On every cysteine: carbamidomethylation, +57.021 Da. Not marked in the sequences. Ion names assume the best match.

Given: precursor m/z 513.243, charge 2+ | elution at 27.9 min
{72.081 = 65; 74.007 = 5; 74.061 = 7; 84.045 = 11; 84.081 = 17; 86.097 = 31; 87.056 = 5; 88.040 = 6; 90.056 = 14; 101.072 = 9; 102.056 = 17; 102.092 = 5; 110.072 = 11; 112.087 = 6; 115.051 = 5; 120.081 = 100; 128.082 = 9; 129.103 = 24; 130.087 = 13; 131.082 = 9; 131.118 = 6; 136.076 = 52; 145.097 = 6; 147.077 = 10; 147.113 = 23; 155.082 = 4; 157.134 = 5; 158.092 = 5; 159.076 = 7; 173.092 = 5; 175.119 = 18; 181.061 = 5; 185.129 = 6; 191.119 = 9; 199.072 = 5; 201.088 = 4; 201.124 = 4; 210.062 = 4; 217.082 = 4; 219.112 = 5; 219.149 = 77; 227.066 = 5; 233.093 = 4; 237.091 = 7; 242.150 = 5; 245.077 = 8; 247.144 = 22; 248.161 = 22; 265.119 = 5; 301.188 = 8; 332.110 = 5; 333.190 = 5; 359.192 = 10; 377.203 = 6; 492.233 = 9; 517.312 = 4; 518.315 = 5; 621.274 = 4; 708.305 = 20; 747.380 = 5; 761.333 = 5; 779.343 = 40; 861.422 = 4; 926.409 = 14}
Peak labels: 120.081: imm(F), 219.149: a(2), 72.081: imm(V), 779.343: y(7), 129.103: y(1)-H2O, 147.113: y(1), 247.144: b(2), 248.161: y(2), 708.305: y(6), 84.081: imm(K-NH3), 102.056: imm(E), 926.409: y(8), 130.087: y(1)-NH3, 84.045: imm(E-H2O), 359.192: y(3)-H2O, 131.082: internal AS-CO, 492.233: y(4), 191.119: internal FA-CO, 245.077: internal ED, 159.076: internal AS, 74.061: imm(T), 88.040: imm(D), 377.203: y(3), 219.112: internal FA, 227.066: internal ED-H2O, 761.333: y(7)-H2O, 199.072: internal SE-H2O, 332.110: internal SED, 621.274: y(5), 217.082: internal SE
Sequences that fit: {"VFASEDETK": "99%"}
Molecular formula: C44H68N10O18
Matched intensity: 67%
Bond coverage: 8 of 8
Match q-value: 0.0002
Protein's organism: Caenorhabditis elegans
Order not shown by the fragments: none

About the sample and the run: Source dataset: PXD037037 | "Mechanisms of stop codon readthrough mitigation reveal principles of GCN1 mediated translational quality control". The study's record names Caenorhabditis elegans and Homo sapiens. Proteolytic enzyme: trypsin. The instrument was Q Exactive HF, and the fragmentation method was HCD.